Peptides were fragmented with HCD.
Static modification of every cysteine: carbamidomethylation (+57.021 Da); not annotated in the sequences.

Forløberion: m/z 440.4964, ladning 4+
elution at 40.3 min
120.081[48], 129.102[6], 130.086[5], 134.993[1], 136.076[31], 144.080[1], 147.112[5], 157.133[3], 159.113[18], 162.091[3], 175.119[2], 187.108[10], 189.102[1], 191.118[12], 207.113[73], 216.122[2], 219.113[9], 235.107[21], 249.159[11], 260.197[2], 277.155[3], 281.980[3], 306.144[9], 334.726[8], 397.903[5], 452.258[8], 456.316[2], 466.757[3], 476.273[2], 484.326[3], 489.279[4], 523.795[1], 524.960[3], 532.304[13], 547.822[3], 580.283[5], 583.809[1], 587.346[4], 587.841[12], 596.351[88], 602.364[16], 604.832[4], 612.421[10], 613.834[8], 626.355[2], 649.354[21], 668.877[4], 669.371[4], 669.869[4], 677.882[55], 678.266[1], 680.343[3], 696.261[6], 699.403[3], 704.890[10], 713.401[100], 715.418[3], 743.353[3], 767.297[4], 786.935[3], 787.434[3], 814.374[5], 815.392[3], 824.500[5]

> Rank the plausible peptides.
VSFAYPNRPDRPVLK, 99%

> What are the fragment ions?
147.112 (y1), 260.197 (y2), 456.316 (y4), 612.421 (y5), 824.500 (y7), 547.822 (y9++), 596.351 (y10++), 397.903 (y10+++), 677.882 (y11++), 452.258 (y11+++), 713.401 (y12++), 786.935 (y13++), 524.960 (y13+++), 187.108 (b2), 129.102 (y1-H2O), 130.086 (y1-NH3), 587.346 (y10-H2O++), 587.841 (y10-NH3++), 668.877 (y11-H2O++), 669.371 (y11-NH3++), 704.890 (y12-NH3++), 159.113 (a2), 191.118 (int. FA-CO), 207.113 (int. SF-CO), 219.113 (int. FA), 235.107 (int. SF), 306.144 (int. SFA), 580.283 (int. PNRPD), 120.081 (immonium F), 136.076 (immonium Y), 669.869 (y11-NH3++ iso1), 787.434 (y13++ iso1)